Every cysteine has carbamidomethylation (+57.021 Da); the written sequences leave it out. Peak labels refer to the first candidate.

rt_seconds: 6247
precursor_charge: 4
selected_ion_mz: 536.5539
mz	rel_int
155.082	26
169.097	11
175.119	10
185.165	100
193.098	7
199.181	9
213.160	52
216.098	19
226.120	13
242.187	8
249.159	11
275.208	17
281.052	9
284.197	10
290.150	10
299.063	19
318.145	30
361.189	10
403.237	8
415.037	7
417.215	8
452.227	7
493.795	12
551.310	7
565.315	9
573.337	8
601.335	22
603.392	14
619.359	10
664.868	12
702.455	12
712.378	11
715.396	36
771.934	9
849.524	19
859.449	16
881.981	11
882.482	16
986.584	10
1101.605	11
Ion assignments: [(155.082, "int PG"), (169.097, "int AP"), (185.165, "a(2)"), (213.160, "b(2)"), (216.098, "int TN"), (226.120, "int APG"), (242.187, "int LK"), (275.208, "y(2)"), (284.197, "b(3)"), (318.145, "int PGY"), (493.795, "y(8)++"), (551.310, "y(9)++"), (573.337, "a(6)"), (601.335, "b(6)"), (603.392, "y(5)"), (664.868, "y(11)++"), (702.455, "y(6)"), (712.378, "b(13)-H2O++"), (715.396, "y(12)++"), (771.934, "y(13)++"), (849.524, "y(7)"), (881.981, "y(15)++"), (882.482, "y(15)++ 13C"), (986.584, "y(8)"), (1101.605, "y(9)")]
Peptide call: VIAPGYITNLDHFVSQLKK (confidence 0.99)
Molecular formula: C100H159N25O27 | Precursor error: +1.3 ppm | Intensity explained: 77% | Source protein: Histone acetyltransferase type B catalytic subunit (A0A8R2AKD3) | Protein positions: 98-116 | Measured neutral mass: 2142.186 Da | Stretches of unproven order: V1-I2, G5-Y6, N9-L10, S15-L17

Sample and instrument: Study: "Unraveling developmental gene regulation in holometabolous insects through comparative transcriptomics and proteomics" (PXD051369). Sample species: Bombyx mori. Experimental condition: material: whole animal; time: egg, freshly laid (white); stage: egg. Enzymatic digestion was performed using trypsin. Instrument: Orbitrap Exploris 480; fragmentation: HCD.